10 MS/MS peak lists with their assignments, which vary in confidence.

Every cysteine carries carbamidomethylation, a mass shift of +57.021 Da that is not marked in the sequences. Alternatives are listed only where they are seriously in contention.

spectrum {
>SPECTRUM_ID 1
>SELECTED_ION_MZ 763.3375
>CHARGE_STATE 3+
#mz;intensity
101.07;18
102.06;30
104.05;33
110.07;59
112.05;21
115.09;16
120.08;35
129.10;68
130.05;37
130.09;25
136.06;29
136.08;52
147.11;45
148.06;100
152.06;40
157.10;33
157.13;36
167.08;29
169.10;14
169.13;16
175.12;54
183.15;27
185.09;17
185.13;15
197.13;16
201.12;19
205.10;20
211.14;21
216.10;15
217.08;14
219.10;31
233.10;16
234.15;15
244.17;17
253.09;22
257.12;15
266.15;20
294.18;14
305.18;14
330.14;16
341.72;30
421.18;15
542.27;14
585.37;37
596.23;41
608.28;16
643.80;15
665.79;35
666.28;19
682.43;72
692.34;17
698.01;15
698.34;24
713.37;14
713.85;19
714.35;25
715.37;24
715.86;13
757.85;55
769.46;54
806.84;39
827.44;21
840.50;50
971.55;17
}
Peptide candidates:
* TMS[Phospho]PVTDSNSDTMASPPVLTR picked at isotope +1: 50%
* TMSPVTDSNS[Phospho]DTMASPPVLTR picked at isotope +1: 15%
* TMSPVTDS[Phospho]NSDTMASPPVLTR picked at isotope +1: 10%
* TMSPVTDSNSDT[Phospho]MASPPVLTR picked at isotope +1: 10%
* none of these: 15%
The fragments leave the site open.
Assignments (top candidate):
175.12	y1
585.37	y5
682.43	y6
341.72	y6 2+
769.46	y7
840.50	y8
971.55	y9
233.10	b2
205.10	a2
294.18	internal PPV
104.05	imm M

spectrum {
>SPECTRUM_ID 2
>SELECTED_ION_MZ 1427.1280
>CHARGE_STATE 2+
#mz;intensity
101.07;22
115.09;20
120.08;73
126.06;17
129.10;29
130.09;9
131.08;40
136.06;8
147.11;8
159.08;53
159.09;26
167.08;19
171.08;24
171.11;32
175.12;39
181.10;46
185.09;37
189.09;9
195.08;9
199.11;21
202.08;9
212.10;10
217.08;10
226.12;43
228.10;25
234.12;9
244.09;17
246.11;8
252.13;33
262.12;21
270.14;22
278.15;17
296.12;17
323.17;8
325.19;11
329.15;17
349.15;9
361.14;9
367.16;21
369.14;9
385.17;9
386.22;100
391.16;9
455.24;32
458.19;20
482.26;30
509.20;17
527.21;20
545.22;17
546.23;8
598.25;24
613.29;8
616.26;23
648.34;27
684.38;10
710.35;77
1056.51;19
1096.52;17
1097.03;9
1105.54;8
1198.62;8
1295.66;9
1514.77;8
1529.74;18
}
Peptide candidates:
* SSADTTPPPQLDTLSNMT[Phospho]GFPMSFTK picked at isotope +2: 20%
* SSADTT[Phospho]PPPQLDTLSNMTGFPMSFTK picked at isotope +2: 10%
* SSADTTPPPQLDT[Phospho]LSN[Deamidated]MTGFPMSFTK picked at isotope +1: 10%
* SSADTTPPPQLDTLS[Phospho]NMTGFPMSFTK picked at isotope +2: 5%
* none of these: 55%
Assignments (top candidate):
147.11	y1
482.26	y4
613.29	y5
710.35	y6
246.11	b3
361.14	b4
129.10	y1-H2O
130.09	y1-NH3
228.10	b3-H2O
545.22	b6-H2O
101.07	imm Q
120.08	imm F

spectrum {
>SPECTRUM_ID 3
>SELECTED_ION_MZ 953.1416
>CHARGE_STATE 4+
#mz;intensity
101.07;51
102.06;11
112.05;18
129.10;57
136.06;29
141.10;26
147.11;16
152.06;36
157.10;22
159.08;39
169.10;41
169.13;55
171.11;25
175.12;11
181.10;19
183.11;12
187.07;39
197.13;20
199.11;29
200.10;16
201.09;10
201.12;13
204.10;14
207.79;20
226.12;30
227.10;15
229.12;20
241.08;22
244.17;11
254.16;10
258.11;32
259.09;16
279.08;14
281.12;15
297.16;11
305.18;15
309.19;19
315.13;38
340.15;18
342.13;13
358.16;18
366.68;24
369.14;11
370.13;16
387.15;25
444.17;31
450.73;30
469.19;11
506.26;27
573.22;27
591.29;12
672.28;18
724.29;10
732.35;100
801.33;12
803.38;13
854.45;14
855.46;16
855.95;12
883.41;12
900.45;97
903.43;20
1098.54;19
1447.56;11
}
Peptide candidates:
* DAQEEVEAPVPEDS[Phospho]HNADETAGSAT[Phospho]PTPAPESNGTK picked at isotope +1: 30%
* DAQEEVEAPVPEDSHNADETAGS[Phospho]AT[Phospho]PTPAPESNGTK picked at isotope +1: 30%
* DAQEEVEAPVPEDSHNADET[Phospho]AGSAT[Phospho]PTPAPESNGTK picked at isotope +1: 25%
* none of these: 15%
The fragments leave the site open.
Assignments (top candidate):
147.11	y1
305.18	y3
506.26	y5
732.35	y7
366.68	y7 2+
803.38	y8
900.45	y9
450.73	y9 2+
1098.54	y11
187.07	b2
315.13	b3
444.17	b4
573.22	b5
672.28	b6
801.33	b7
129.10	y1-H2O
883.41	y9-NH3
591.29	y12-H3PO4 2+
159.08	a2
340.15	internal EEV-H2O
342.13	internal PED
358.16	internal EEV
369.14	internal QEE-H2O
387.15	internal QEE
101.07	imm Q
102.06	imm E

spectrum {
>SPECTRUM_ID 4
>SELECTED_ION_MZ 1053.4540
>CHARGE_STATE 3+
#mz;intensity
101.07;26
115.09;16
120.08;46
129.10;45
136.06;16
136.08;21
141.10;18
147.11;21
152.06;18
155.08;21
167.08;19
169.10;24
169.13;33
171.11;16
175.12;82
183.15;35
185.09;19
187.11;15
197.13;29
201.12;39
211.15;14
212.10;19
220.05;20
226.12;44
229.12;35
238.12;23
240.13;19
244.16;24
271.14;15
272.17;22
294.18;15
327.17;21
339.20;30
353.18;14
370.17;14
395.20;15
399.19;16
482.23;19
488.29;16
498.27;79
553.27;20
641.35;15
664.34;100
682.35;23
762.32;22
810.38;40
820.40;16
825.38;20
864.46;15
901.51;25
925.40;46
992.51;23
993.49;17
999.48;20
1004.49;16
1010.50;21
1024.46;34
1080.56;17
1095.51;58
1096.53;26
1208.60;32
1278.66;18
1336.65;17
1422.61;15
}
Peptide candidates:
* QNS[Phospho]TATKEPS[Phospho]VAGT[Phospho]PLQIAVDSAQEYGR: 25%
* QNST[Phospho]ATKEPS[Phospho]VAGT[Phospho]PLQIAVDSAQEYGR: 15%
* QNS[Phospho]TAT[Phospho]KEPSVAGT[Phospho]PLQIAVDSAQEYGR: 10%
* QNS[Phospho]T[Phospho]ATKEPSVAGT[Phospho]PLQIAVDSAQEYGR: 10%
* none of these: 40%
The fragments leave the site open.
Assignments (top candidate):
175.12	y1
395.20	y3
810.38	y7
925.40	y8
1024.46	y9
1095.51	y10
1208.60	y11
1336.65	y12
101.07	a1
339.20	internal PLQ
136.08	imm Y

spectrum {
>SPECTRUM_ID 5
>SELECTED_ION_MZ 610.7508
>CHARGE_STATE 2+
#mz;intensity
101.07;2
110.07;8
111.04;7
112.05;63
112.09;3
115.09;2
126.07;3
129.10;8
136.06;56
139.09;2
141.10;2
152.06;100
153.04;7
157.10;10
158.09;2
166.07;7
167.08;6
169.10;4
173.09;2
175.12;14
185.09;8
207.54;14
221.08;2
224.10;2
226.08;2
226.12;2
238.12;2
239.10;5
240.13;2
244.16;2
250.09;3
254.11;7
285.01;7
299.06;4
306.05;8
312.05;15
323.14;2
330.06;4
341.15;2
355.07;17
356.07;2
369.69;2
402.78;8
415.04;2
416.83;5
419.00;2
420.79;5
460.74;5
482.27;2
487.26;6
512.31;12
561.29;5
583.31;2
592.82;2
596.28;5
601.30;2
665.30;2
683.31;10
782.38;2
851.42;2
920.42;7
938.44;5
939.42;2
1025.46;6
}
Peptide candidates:
* PSSS[Phospho]VSGSYGGR: 55%
* PSS[Phospho]SVSGSYGGR: 40%
The fragments leave the site open.
Assignments (top candidate):
175.12	y1
596.28	y6
683.31	y7
782.38	y8
185.09	b2
158.09	y1-NH3
665.30	y7-H2O
938.44	y10-H3PO4
1025.46	y11-H3PO4
167.08	b2-H2O
254.11	b3-H2O
341.15	b4-H3PO4
157.10	a2
112.09	imm R-NH3

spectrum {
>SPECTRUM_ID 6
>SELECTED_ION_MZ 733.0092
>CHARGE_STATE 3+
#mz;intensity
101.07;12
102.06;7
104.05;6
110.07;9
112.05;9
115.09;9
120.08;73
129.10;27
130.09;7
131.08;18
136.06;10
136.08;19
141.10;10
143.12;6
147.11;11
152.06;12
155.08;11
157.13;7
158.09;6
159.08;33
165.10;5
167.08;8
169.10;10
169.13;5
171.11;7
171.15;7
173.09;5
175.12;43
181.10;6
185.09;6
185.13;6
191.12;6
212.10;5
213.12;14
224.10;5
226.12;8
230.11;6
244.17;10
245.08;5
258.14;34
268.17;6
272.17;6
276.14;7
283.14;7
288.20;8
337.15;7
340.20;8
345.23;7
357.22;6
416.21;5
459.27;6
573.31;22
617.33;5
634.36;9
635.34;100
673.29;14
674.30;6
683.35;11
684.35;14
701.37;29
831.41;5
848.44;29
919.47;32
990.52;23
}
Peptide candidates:
* SAVVDENGS[Phospho]PGLAAFQNNGLR picked at isotope +1: 95%
Assignments:
175.12	y1
288.20	y2
345.23	y3
459.27	y4
573.31	y5
701.37	y6
848.44	y7
919.47	y8
990.52	y9
159.08	b2
258.14	b3
357.22	b4
158.09	y1-NH3
684.35	y6-NH3
831.41	y7-NH3
416.21	y7-NH3 2+
131.08	a2
143.12	internal AV-CO
155.08	internal PG
157.13	internal LA-CO
171.11	internal AV
185.13	internal LA
245.08	internal DE
268.17	internal PGL
276.14	internal FQ
101.07	imm Q
102.06	imm E
120.08	imm F

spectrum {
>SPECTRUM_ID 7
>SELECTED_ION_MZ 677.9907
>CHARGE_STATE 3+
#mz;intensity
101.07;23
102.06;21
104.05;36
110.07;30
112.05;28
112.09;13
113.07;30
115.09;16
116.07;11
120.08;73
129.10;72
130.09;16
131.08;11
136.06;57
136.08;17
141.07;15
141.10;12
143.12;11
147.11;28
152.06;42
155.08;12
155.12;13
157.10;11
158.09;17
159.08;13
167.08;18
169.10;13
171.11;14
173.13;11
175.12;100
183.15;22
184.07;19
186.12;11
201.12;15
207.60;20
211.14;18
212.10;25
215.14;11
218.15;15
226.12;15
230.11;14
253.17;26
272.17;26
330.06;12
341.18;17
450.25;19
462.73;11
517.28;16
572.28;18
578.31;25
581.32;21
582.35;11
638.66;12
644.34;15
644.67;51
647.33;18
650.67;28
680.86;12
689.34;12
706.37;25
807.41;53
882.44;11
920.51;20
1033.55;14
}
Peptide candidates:
* QGS[Phospho]LTGESLSALTQQFQR picked at isotope +1: 25%
* QGSLT[Phospho]GESLSALTQQFQR picked at isotope +1: 25%
* QGSLTGES[Phospho]LSALTQQFQR picked at isotope +1: 20%
* QGSLTGESLS[Phospho]ALTQQFQR picked at isotope +1: 15%
The fragments leave the site open.
Assignments (top candidate):
175.12	y1
450.25	y3
578.31	y4
706.37	y5
807.41	y6
920.51	y7
689.34	y5-NH3
101.07	a1
158.09	a2
102.06	imm E
112.09	imm R-NH3
120.08	imm F

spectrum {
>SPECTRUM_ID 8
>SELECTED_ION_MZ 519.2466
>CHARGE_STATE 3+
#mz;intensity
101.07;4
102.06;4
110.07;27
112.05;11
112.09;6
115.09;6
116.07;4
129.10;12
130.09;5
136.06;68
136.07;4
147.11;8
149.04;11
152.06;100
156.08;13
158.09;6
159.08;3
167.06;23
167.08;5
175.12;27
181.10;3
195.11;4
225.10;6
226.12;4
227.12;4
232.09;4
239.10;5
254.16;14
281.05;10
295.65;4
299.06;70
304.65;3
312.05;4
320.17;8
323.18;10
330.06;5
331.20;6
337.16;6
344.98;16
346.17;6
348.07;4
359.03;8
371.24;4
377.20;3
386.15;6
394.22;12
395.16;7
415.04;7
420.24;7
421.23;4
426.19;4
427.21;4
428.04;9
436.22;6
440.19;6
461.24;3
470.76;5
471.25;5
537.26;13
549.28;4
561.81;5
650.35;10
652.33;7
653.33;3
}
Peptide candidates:
* RS[Phospho]SHGTTVITSSSR: 50%
* none of these: 50%
Assignments:
175.12	y1
436.22	y4
537.26	y5
650.35	y6
158.09	y1-NH3
304.65	b6-H3PO4 2+
395.16	b7-H2O 2+
461.24	b9-H3PO4 2+
110.07	imm H
112.09	imm R-NH3

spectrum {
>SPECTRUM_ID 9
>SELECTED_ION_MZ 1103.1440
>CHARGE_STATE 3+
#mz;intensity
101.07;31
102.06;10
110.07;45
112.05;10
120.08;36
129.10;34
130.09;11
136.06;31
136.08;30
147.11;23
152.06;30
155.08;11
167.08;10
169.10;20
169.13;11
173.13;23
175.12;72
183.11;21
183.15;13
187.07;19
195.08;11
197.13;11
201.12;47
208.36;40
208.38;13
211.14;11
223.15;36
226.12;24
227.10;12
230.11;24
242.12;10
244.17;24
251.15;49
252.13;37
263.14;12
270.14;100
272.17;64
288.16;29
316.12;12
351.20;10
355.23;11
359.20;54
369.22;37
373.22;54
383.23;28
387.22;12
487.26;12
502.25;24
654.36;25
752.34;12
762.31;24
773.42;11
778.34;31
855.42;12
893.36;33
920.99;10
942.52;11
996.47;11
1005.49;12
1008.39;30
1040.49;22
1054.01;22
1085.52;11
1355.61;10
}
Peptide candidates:
* ISSIVSTTDSHQSAALS[Phospho]PGSYQDDCMQSPR picked at isotope +2: 25%
* ISSIVS[Phospho]TTDSHQSAALSPGSYQDDCMQSPR picked at isotope +2: 15%
* ISSIVSTTDSHQSAALSPGS[Phospho]YQDDCMQSPR picked at isotope +2: 10%
* ISSIVSTTDSHQS[Phospho]AALSPGSYQDDCMQSPR picked at isotope +2: 10%
* none of these: 40%
The fragments leave the site open.
Assignments (top candidate):
175.12	y1
272.17	y2
359.20	y3
487.26	y4
778.34	y6
893.36	y7
1008.39	y8
201.12	b2
288.16	b3
183.11	b2-H2O
270.14	b3-H2O
383.23	b4-H2O
173.13	a2
155.08	internal PG
230.11	internal SAA
242.12	internal PGS
387.22	internal SSIV
101.07	imm Q
110.07	imm H
136.08	imm Y

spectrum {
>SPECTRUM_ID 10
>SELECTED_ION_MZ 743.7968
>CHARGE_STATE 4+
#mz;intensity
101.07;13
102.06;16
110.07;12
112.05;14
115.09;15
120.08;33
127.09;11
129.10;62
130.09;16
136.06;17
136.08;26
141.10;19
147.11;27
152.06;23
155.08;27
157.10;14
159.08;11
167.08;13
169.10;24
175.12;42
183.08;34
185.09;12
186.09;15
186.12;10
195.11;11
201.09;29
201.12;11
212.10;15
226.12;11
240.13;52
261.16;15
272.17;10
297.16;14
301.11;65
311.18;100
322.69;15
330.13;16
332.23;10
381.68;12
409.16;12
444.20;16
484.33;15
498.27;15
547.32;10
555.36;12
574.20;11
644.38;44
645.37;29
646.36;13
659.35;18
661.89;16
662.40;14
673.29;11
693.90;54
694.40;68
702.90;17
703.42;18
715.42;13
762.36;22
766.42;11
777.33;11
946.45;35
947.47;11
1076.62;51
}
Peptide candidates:
* SAEEDLIDYS[Phospho]DDELNNDS[Phospho]AAPTNGKK picked at isotope +1: 15%
* SAEEDLIDY[Phospho]S[Phospho]DDELN[Deamidated]NDSAAPTNGKK: 10%
* SAEEDLIDY[Phospho]SDDELNNDS[Phospho]AAPTNGKK picked at isotope +1: 5%
* SAEEDLIDY[Phospho]S[Phospho]DDELNNDSAAPTNGKK picked at isotope +1: 5%
* none of these: 65%
Assignments (top candidate):
147.11	y1
332.23	y3
547.32	y5
644.38	y6
322.69	y6 2+
715.42	y7
159.08	b2
129.10	y1-H2O
130.09	y1-NH3
102.06	imm E
136.08	imm Y

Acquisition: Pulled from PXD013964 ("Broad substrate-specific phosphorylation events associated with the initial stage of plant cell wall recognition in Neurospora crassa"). Organism: Neurospora crassa. Proteins were cut into peptides with trypsin. Mass spectrometer used: Q Exactive.